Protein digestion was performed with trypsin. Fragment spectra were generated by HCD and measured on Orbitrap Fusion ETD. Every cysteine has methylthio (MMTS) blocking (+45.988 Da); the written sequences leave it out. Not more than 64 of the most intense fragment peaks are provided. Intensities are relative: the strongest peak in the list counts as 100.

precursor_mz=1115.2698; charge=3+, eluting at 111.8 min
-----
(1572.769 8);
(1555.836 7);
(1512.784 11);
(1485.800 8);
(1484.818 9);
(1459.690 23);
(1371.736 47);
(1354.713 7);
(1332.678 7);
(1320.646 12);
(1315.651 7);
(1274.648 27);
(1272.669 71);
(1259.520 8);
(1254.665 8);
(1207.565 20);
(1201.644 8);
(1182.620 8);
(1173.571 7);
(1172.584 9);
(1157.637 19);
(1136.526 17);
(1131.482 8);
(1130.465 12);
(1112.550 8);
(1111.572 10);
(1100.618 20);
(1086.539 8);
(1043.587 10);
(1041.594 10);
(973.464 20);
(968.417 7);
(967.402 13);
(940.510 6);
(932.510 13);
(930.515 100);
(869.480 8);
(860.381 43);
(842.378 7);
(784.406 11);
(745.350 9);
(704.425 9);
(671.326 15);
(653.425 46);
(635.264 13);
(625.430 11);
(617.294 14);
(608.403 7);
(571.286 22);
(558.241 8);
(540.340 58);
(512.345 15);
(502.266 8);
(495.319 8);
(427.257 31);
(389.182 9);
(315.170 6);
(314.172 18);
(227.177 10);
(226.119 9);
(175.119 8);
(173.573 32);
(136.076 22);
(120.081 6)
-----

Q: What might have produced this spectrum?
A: ILAELLPQYLDQDLYAIVN[+0.9840]GGIPETTELLK (confidence 99%)

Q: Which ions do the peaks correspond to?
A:
704.425  y6
930.515  y8
1043.587  y9
1100.618  y10
1157.637  y11
1272.669  y12
1371.736  y13
1484.818  y14
1555.836  y15
227.177  b2
427.257  b4
540.340  b5
653.425  b6
1041.594  b9
1512.784  b13
1254.665  y12-H2O
1354.713  y13-NH3
1086.539  y20-H2O^2+
512.345  a5
625.430  a6
226.119  internal PQ
314.172  internal LAE
389.182  internal PQY
502.266  internal LPQY
558.241  internal PETTE
617.294  internal PQYLD
671.326  internal PETTEL
745.350  internal PQYLDQ
136.076  Imm-Y

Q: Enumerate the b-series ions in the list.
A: b2, b4, b5, b6, b9 and b13.

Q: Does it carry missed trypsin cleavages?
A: No.

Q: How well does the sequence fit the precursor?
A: The m/z should be 1115.2690 in theory, so the error is +0.8 ppm.

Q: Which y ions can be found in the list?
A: y6, y8, y9, y10, y11, y12, y13, y14 and y15.